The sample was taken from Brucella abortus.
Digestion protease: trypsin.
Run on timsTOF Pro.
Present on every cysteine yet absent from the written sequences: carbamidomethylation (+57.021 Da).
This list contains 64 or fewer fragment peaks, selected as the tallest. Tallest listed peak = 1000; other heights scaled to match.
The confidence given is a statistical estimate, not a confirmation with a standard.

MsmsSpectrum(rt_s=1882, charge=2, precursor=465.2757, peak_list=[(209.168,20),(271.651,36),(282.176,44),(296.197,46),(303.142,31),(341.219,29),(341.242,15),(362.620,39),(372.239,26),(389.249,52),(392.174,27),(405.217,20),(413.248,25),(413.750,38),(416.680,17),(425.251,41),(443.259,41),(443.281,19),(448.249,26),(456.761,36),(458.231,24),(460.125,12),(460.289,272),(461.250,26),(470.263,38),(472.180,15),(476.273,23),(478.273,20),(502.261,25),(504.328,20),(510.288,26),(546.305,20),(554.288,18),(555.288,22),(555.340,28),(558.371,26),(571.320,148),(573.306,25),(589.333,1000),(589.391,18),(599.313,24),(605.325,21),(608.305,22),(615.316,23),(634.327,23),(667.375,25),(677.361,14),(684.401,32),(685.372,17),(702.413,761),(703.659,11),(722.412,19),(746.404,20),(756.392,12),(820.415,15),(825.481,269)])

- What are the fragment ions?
  b3: 341.219
y3: 389.249
y4-NH3: 443.259
precursor-NH3(2+): 456.761
y4: 460.289
b4: 470.263
y5-H2O: 571.320
y5: 589.333
y6-H2O: 684.401
y6: 702.413

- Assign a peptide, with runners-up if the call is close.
  NLIEATLR
How sure: very high, 99%

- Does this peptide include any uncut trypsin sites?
  No.